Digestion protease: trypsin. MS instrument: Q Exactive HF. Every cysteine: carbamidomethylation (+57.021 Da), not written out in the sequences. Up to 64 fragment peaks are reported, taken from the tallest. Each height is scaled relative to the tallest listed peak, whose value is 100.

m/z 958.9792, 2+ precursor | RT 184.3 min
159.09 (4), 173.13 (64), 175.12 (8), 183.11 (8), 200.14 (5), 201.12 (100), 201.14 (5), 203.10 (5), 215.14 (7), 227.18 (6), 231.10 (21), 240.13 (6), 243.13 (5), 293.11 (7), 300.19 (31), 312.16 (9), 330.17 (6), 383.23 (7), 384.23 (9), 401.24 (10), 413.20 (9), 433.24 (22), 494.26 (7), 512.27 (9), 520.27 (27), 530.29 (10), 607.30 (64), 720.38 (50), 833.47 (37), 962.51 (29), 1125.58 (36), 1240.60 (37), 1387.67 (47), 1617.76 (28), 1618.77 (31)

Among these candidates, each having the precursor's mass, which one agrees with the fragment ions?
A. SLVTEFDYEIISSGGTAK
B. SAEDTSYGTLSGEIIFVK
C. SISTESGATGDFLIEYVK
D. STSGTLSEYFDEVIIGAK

SLVTEFDYEIISSGGTAK, labeled A. The matched b and y ions number 14 for A, 0 for B, 1 for C and 0 for D.

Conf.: 99%
Peak labels: 433.24 is y5 | 520.27 is y6 | 607.30 is y7 | 720.38 is y8 | 833.47 is y9 | 962.51 is y10 | 1125.58 is y11 | 1240.60 is y12 | 1387.67 is y13 | 1617.76 is y15 | 201.12 is b2 | 300.19 is b3 | 401.24 is b4 | 530.29 is b5 | 200.14 is y2-H2O | 183.11 is b2-H2O | 383.23 is b4-H2O | 512.27 is b5-H2O | 173.13 is a2 | 203.10 is int(TE-CO) | 215.14 is int(EI-CO) | 227.18 is int(II) | 231.10 is int(TE) | 243.13 is int(EI) | 293.11 is int(YE) | 312.16 is int(VTE-H2O) | 330.17 is int(VTE) | 1618.77 is y15 isotope